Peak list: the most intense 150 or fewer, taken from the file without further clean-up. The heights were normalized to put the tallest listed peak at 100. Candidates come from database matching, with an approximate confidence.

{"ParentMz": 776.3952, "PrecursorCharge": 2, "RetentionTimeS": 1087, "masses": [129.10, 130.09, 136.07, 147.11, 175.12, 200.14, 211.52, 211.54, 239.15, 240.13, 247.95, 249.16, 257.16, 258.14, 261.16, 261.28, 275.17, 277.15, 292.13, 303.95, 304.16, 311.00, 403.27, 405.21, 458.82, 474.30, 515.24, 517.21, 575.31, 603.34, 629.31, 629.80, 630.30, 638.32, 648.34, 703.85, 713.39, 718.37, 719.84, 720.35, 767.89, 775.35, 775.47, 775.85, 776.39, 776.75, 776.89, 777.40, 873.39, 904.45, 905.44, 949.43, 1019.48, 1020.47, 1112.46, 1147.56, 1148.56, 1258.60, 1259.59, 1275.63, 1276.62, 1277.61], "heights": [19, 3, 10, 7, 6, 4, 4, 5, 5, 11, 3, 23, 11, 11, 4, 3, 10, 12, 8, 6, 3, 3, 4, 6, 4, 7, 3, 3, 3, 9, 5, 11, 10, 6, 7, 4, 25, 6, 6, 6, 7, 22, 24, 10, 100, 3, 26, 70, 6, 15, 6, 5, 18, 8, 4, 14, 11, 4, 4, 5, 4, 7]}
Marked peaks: y1+ +K = 147.11, y2+ +Q = 275.17, y3+ +K = 403.27, y4+ +A = 474.30, y5+ +E = 603.34, y6+ +D = 718.37, y7+ +W = 904.45, y8+ +D = 1019.48, y9+ +K = 1147.56, y10+ +Q = 1275.63, y10++ = 638.32, y11++ +Y = 719.84, b2+ +LY = 277.15, b3+ +Q = 405.21, b5+ +KD = 648.34, b7+ +WD = 949.43, b10+ +EAK = 1277.61, y1-H2O+ = 129.10, y1-NH3+ = 130.09, y2-H2O+ = 257.16, y2-NH3+ = 258.14, y10-NH3+ = 1258.60, y10-H2O++ = 629.31, y10-NH3++ = 629.80, a2+ = 249.16, precursor-NH3++ = 767.89, precursor++ = 776.39, internal AK = 200.14, internal YQ = 292.13, Y immonium = 136.07, y10-NH3++ M+1 = 630.30, precursor++ M+1 = 776.89, y7+ M+1 = 905.44, y9+ M+1 = 1148.56, y10-NH3+ M+1 = 1259.59
Plausible peptides:
#1 LYQKDWDEAKQK (prob. 99%)
Chemical formula: C70H106N18O22
Precursor error: +1.9 ppm
Share of listed intensity explained: 63%
Bonds covered: 11 of 11
Observed mass: 1550.776 Da
Residues whose order the peaks leave open: none

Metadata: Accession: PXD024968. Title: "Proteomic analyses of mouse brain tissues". Material from Mus musculus was analysed. Protease for the digest: trypsin. Tandem mass spectra were obtained on Q Exactive HF by means of HCD fragmentation.